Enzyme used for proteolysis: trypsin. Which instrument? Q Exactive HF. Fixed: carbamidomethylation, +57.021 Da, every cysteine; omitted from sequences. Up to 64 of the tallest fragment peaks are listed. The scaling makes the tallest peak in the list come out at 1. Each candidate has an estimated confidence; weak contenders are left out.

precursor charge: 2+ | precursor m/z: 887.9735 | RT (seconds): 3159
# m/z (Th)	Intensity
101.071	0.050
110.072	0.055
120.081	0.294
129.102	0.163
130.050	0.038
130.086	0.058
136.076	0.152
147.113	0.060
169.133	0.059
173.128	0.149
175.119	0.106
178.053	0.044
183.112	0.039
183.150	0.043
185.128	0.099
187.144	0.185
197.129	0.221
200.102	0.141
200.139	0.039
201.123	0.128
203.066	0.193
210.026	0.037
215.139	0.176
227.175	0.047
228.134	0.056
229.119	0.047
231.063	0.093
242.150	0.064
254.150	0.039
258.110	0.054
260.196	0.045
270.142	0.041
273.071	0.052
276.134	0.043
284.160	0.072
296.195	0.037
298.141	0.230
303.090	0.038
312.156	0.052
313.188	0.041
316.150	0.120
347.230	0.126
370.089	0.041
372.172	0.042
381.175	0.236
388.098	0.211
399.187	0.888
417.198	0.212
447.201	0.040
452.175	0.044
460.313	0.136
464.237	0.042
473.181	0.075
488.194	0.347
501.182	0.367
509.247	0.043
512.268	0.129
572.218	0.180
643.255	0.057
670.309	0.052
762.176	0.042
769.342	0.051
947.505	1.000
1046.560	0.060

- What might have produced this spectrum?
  {"DSLTIAQVPSSTDISLK": "high"}

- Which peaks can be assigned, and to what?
  y_1 at 147.113; y_2 at 260.196; y_3 at 347.230; y_4 at 460.313; y_9 at 947.505; y_10 at 1046.560; b_2 at 203.066; b_3 at 316.150; b_4 at 417.198; y_1-H2O at 129.102; y_1-NH3 at 130.086; b_3-H2O at 298.141; b_4-H2O at 399.187; b_5-H2O at 512.268; internal VP-CO at 169.133; internal SL-CO at 173.128; internal SL-H2O at 183.112; internal IA at 185.128; internal LT-CO at 187.144; internal VP at 197.129; internal AQ at 200.102; internal QV-CO at 200.139; internal SL at 201.123; internal LT at 215.139; internal QV at 228.134; internal DI at 229.119; internal VPS at 284.160; internal IAQ at 313.188; imm Q at 101.071

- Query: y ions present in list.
  y1, y2, y3, y4, y9 and y10.

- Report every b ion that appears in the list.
  b2, b3 and b4.